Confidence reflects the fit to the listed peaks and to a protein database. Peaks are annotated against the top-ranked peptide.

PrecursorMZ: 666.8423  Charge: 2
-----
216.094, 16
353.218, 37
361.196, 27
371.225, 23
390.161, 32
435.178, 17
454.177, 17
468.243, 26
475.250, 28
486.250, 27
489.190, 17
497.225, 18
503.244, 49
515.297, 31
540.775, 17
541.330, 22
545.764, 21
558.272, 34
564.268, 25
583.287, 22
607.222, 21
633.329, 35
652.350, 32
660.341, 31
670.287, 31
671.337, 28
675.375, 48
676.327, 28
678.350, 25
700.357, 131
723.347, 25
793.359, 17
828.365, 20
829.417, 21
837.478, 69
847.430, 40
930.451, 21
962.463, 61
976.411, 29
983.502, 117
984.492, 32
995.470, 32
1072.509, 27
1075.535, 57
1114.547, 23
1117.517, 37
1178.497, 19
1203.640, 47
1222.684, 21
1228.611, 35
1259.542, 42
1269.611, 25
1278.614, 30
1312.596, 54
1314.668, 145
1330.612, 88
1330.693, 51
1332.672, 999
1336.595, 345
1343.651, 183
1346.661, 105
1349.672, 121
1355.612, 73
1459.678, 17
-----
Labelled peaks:
y6: 700.357
y7: 847.430
y8: 962.463
y9: 1075.535
y10: 1203.640
b3: 371.225
b4: 486.250
b5: 633.329
b8: 930.451
y7-H2O: 829.417
b3-H2O: 353.218
b4-H2O: 468.243
precursor: 1332.672
Call: EKLDFPEAQQK
Conf.: probable, 90%
Close rivals: n/a
Molecular formula: C59H93N15O20 | Backbone bonds with an ion: 6 of 10 | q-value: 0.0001 | Residues whose order the peaks leave open: P6-A8, Q9-K11

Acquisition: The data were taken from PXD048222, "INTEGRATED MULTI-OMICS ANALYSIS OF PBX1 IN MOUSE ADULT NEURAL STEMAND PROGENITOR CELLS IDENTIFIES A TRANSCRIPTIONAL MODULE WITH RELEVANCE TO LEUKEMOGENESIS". Sample species: Mus musculus. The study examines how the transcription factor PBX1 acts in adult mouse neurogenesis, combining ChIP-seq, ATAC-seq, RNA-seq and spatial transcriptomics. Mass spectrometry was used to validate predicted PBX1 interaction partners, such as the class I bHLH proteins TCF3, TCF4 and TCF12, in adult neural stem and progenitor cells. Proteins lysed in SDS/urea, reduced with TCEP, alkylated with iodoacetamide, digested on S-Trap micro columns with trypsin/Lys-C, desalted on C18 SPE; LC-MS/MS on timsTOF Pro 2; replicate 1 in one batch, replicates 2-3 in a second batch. The digesting enzyme was trypsin. The mass spectrometer used for acquisition was timsTOF Pro 2. Fragment peaks have been charge-reduced to 1+ wherever their charge could be determined.